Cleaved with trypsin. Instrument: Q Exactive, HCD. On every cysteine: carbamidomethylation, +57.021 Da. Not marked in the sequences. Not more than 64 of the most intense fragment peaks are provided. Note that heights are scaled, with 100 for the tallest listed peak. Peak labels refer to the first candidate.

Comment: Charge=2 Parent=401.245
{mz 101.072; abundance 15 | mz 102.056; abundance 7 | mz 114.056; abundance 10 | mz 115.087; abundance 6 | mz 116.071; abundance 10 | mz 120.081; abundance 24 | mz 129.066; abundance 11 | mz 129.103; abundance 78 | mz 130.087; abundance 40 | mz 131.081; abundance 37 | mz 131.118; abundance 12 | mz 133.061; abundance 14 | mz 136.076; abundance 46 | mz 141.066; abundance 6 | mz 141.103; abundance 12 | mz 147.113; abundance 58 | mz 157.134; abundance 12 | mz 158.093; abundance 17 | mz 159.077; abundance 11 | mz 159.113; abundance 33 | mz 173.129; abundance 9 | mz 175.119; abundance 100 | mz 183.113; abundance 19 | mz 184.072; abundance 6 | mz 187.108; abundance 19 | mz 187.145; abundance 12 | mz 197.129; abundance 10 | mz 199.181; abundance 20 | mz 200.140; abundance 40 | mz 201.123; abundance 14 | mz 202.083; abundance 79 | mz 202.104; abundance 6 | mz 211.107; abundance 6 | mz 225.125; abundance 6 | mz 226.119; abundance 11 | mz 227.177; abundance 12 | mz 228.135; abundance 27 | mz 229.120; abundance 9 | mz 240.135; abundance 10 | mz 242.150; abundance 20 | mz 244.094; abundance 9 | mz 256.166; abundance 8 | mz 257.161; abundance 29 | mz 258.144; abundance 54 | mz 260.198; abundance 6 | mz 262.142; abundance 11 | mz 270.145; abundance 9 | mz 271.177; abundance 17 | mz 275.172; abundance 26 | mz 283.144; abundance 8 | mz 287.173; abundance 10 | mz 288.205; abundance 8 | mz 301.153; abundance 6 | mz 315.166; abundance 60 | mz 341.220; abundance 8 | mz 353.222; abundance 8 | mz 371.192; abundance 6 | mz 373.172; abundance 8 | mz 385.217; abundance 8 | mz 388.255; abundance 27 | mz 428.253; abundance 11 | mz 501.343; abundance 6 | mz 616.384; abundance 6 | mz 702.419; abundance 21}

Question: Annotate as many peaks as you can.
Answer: 147.113 [y1+] | 275.172 [y2+] | 388.255 [y3+] | 501.343 [y4+] | 702.419 [y6+] | 187.108 [b2+] | 301.153 [b3+] | 129.103 [y1-H2O+] | 130.087 [y1-NH3+] | 257.161 [y2-H2O+] | 258.144 [y2-NH3+] | 283.144 [b3-H2O+] | 159.113 [a2+] | 315.166 [internal SNI] | 341.220 [internal NIL] | 428.253 [internal SNIL] | 101.072 [Q immonium]

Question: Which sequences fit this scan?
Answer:
1. VSNILQK (very strong)

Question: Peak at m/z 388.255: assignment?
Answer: It is y3+ at m/z 388.255: the last 3 residues (LQK), charge 1+.

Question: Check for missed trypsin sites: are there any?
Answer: No site was missed.